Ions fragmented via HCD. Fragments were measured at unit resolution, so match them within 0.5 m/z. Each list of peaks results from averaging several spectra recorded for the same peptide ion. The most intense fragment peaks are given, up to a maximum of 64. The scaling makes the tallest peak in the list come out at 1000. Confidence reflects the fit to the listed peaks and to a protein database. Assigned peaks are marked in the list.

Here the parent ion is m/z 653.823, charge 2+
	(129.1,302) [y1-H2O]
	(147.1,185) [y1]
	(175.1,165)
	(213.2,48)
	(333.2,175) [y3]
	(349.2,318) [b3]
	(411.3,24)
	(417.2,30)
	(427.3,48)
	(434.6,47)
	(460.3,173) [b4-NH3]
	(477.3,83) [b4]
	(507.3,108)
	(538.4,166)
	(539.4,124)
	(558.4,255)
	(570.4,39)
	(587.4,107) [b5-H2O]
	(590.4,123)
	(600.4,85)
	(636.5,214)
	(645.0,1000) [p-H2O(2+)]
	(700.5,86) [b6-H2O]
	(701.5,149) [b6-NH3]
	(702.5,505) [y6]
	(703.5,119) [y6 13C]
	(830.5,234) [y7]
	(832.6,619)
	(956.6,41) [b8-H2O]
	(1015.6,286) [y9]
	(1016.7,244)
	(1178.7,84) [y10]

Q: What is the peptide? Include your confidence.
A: QYGQQLQQGEK (confident)

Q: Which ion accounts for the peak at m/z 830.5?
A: The peak at m/z 830.5 is y7: the last 7 residues (QLQQGEK), charge 1+.

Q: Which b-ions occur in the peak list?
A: b3 and b4.

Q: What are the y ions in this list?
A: y1, y3, y6, y7, y9 and y10.

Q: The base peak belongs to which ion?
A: The ion p-H2O(2+) accounts for m/z 645.0: the whole peptide after loss of water.